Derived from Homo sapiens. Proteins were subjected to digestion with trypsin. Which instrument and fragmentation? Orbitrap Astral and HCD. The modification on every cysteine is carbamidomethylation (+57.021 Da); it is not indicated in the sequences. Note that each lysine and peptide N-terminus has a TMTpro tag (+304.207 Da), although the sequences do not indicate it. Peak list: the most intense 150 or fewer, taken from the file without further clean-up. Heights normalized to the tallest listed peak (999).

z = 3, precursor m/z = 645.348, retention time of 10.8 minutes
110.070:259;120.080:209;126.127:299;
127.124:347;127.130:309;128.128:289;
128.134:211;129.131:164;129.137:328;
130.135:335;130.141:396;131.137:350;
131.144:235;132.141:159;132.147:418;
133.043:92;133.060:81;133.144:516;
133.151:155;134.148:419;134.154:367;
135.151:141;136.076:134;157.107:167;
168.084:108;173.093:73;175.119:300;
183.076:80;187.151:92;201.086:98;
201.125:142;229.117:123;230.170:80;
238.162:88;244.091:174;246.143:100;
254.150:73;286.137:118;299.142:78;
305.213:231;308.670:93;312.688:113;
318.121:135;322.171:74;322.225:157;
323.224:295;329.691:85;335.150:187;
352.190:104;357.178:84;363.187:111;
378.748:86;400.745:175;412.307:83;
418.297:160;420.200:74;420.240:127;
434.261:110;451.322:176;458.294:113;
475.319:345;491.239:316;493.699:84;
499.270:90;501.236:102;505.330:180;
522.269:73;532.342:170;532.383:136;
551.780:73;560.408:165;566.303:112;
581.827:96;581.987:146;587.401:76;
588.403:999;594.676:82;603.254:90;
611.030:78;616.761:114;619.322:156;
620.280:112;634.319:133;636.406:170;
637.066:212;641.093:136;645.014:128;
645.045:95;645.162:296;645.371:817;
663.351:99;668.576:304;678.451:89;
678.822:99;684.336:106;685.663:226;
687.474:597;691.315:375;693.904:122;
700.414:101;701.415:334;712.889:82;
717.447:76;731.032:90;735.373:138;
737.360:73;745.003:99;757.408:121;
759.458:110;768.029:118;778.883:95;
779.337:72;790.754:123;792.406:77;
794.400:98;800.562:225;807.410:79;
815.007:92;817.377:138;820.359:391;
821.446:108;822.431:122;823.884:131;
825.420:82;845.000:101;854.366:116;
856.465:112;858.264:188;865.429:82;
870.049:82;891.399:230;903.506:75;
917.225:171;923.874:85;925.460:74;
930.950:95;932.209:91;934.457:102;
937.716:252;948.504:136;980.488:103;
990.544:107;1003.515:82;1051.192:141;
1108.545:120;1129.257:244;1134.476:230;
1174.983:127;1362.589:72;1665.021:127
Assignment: LGLVLDQAEAEGVCR
Confidence in the match: 99%
Modified residues: only the fixed ones
Theoretical neutral mass: 1933.0264 Da
Bond coverage: 12 of 14
From protein: Calcyphosin (CAPS, Q13938)
Residues: 139-153
Observed mass: 1933.022 Da
Fragment annotation:
y1 +R 175.119
y2 +C 335.150
y4 +GV 491.239
y5 +E 620.280
y6 +A 691.315
y7 +E 820.359
y8 +A 891.399
y10 +DQ 1134.476
b1 +L 418.297
b2 +G 475.319
b3 +L 588.403
b4 +V 687.474
b5 +L 800.562
y1-H2O 157.107
y2-NH3 318.121
y5-NH3 603.254
a3 560.408
int. EGV 286.137
int. LDQ 357.178
immonium C(cam) 133.043
tag ion 305.213
tag reporter 126.127
tag reporter 127.124
tag reporter 127.130
tag reporter 128.128
tag reporter 128.134
tag reporter 129.131
tag reporter 129.137
tag reporter 130.135
tag reporter 130.141
tag reporter 131.137
tag reporter 131.144
tag reporter 132.141
tag reporter 132.147
tag reporter 133.144
tag reporter 133.151
tag reporter 134.148
tag reporter 134.154
tag reporter 135.151